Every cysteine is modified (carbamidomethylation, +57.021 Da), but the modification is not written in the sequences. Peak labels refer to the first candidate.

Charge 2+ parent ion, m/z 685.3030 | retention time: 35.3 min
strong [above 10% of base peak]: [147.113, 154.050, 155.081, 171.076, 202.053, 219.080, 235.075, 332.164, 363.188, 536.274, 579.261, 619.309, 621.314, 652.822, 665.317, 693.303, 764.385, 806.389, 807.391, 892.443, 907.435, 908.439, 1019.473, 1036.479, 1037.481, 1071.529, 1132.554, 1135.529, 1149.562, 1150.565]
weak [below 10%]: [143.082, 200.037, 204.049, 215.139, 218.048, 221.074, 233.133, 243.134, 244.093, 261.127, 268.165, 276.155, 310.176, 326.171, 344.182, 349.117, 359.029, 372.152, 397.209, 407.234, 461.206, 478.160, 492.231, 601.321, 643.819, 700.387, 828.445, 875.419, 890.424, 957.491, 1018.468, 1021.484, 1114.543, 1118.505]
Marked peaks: 147.113 is y1 | 407.234 is y3 | 536.274 is y4 | 665.317 is y5 | 764.385 is y6 | 892.443 is y7 | 1021.484 is y8 | 1135.529 is y9 | 235.075 is b2 | 349.117 is b3 | 478.160 is b4 | 601.321 is y5-CH4SO | 700.387 is y6-CH4SO | 828.445 is y7-CH4SO | 875.419 is y7-NH3 | 957.491 is y8-CH4SO | 1071.529 is y9-CH4SO | 1118.505 is y9-NH3 | 171.076 is b2-CH4SO
What it could be:
  SM[Oxidation]NEQVEEM[Oxidation]LK 90%
Intensity explained: 20%; Bonds covered: 8 of 10; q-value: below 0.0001; Protein: Filopodin, putative (EHI_167130, C4LYB3); Protein positions: 896-906; Taxon: Entamoeba histolytica; Precursor neutral mass: 1368.591 Da
Likely co-fragmented peptide: AM[Oxidation]LETINSESEK/2 at m/z 684.32, with 219.080 is b2 | 276.155 is y2 | 332.164 is b3 | 363.188 is y3 | 461.206 is b4 | 492.231 is y4 | 579.261 is y5 | 693.303 is y6 | 806.389 is y7 | 907.435 is y8 | 1036.479 is y9 | 1149.562 is y10

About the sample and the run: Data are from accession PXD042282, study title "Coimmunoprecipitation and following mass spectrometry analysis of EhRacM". Organism(s): Entamoeba histolytica HM-1:IMSS. The sample: strain: HM-1:IMSS; material: trophozoites; genotype: HA-EhRacM overexpression; treatment: DSP crosslinking; medium: BIS medium; extract: anti-HA co-immunoprecipitation eluate. Enzyme used for proteolysis: trypsin. Spectra from Orbitrap Fusion Lumos.